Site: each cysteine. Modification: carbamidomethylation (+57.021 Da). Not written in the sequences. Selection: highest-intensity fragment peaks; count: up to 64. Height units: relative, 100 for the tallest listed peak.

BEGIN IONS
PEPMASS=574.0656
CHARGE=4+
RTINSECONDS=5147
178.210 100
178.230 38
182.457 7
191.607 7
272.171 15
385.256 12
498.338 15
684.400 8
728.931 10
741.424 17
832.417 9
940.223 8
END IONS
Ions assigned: 272.171 = y2, 385.256 = y3, 498.338 = y4, 684.400 = y6, 741.424 = y7
Hits:
1) LPSFELLHK[GG]EMLGGEIIPR	90%
Precursor mass error: +1.4 ppm; Matched intensity: 28%; Bond coverage: 5 of 18; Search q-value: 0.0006; Source protein: DNA damage-binding protein 1 (DDB1, Q16531); Position in protein: 571-589; Organism: Homo sapiens; Precursor neutral mass: 2292.233 Da

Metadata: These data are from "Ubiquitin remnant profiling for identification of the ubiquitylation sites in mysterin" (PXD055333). The sample under study is from Homo sapiens. Proteins were digested with trypsin. Spectra from Orbitrap Fusion Lumos, fragmentation method HCD.